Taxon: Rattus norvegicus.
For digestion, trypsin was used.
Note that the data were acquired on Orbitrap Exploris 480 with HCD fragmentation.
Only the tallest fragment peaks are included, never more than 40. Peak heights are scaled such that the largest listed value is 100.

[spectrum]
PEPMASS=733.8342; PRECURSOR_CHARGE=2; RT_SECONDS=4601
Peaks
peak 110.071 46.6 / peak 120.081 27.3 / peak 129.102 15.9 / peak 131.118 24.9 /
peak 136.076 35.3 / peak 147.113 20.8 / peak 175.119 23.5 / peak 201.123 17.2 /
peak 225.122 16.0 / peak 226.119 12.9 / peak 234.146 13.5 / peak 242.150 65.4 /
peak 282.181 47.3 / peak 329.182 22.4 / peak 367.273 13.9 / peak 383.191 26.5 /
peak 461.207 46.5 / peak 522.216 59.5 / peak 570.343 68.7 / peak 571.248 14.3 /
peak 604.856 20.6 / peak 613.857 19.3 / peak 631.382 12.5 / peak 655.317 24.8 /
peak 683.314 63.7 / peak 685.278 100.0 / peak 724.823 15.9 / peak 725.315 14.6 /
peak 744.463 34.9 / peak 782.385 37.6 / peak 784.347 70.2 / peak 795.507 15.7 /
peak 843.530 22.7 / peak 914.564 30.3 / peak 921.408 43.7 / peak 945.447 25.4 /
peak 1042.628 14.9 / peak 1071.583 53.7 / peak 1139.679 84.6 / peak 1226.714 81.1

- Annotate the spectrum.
  y1 = 175.119, y4 = 522.216, y5 = 685.278, y6 = 784.347, y7 = 921.408, y7 2+ = 461.207, y9 2+ = 571.248, b4 = 383.191, b6 = 683.314, b7 = 782.385, b8 = 945.447, a6 = 655.317, p-H2O 2+ = 724.823, p-NH3 2+ = 725.315, imm H = 110.071, imm Y = 136.076

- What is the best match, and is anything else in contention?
  (pyro)-QTLGYHVYPTC(mmts)R [firm]
Likely interfering peptide: LQSPQAVLQLGVSK [z=2] - y1 = 147.113, y2 = 234.146, b2 = 242.150, b3 = 329.182, y7 = 744.463, y8 = 843.530, y9 = 914.564, y10 = 1042.628, y11 = 1139.679, y12 = 1226.714